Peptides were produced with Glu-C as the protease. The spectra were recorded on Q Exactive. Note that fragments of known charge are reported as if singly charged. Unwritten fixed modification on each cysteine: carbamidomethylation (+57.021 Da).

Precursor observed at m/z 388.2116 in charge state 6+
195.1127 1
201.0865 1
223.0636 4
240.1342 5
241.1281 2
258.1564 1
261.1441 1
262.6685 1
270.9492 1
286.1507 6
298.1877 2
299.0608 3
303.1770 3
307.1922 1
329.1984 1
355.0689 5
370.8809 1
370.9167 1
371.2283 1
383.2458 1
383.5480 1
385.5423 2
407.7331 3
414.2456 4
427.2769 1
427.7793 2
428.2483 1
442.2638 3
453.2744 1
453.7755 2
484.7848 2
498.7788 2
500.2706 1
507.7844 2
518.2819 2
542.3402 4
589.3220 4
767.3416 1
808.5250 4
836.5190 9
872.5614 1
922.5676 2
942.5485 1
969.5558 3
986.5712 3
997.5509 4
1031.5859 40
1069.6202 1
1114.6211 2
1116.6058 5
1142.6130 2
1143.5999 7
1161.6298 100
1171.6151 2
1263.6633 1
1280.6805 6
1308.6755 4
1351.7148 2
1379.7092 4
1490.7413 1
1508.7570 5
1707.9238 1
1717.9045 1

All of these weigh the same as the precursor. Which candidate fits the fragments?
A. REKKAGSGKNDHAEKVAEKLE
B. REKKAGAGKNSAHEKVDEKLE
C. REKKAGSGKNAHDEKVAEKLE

Candidate A: REKKAGSGKNDHAEKVAEKLE. Matched b and y ions: 13 for A, 7 for B and 11 for C.

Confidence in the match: almost certain, 99%
Identified fragments:
a2: 258.1564
y2: 261.1441
b4-H2O++: 262.6685
b2: 286.1507
b5-H2O++: 298.1877
b5++: 307.1922
y3-H2O: 371.2283
b8++: 407.7331
b3: 414.2456
y4-H2O: 500.2706
y4: 518.2819
b4: 542.3402
y5: 589.3220
b9: 942.5485
b11: 1171.6151
a12: 1280.6805
b12: 1308.6755
a13: 1351.7148
b13: 1379.7092
b14-H2O: 1490.7413
b14: 1508.7570
b16-H2O: 1717.9045